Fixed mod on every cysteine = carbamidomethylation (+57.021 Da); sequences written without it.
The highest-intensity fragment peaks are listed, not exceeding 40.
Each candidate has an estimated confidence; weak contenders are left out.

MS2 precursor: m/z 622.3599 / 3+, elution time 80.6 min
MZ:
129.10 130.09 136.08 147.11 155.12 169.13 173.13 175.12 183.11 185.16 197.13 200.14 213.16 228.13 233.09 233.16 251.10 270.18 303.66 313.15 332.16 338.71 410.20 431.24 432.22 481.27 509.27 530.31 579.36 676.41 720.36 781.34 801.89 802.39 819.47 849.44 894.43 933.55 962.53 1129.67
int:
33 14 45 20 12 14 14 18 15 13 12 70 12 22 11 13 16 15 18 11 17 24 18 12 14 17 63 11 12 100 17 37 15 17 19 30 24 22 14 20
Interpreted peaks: {"y1 +K": 147.11, "y3++ +VV": 173.13, "y5 +PH": 579.36, "y6 +P": 676.41, "y6++": 338.71, "y9 +SGI": 933.55, "y11 +PV": 1129.67, "y17++": 819.47, "b2 +NL": 228.13, "b5 +PPS": 509.27, "y1-H2O": 129.10, "y1-NH3": 130.09, "a2": 200.14, "a5": 481.27, "int. VP-CO": 169.13, "int. VP": 197.13, "int. PSGA": 313.15, "int. PPSGA": 410.20, "int. PPHV": 431.24, "int. PPHVV": 530.31}
Best hit: NLPPSGAVPVSGIPPHVVK, probability 90%
Chemical formula: C86H141N23O23
Monoisotopic mass: 1864.0571 Da
Precursor mass error: +0.4 ppm
Matched intensity: 59%
Backbone bonds with an ion: 8 of 18
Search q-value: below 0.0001
Protein match: GTPase activating protein (SH3 domain) binding protein 1 (G3BP1, A0A671US19)
Location: 273-291
Species: Sparus aurata
Residues whose order the peaks leave open: N1-L2, P3-S5, G6-V8, P9-V10, S11-I13, P15-H16

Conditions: Origin (species): Sparus aurata. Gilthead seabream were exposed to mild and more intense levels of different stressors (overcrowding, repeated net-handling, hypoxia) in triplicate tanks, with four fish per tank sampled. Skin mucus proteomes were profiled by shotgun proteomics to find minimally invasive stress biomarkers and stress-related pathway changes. Sample details: material: skin mucus; treatment: hypoxia. Proteins were subjected to digestion with trypsin. Spectrometer: Q Exactive.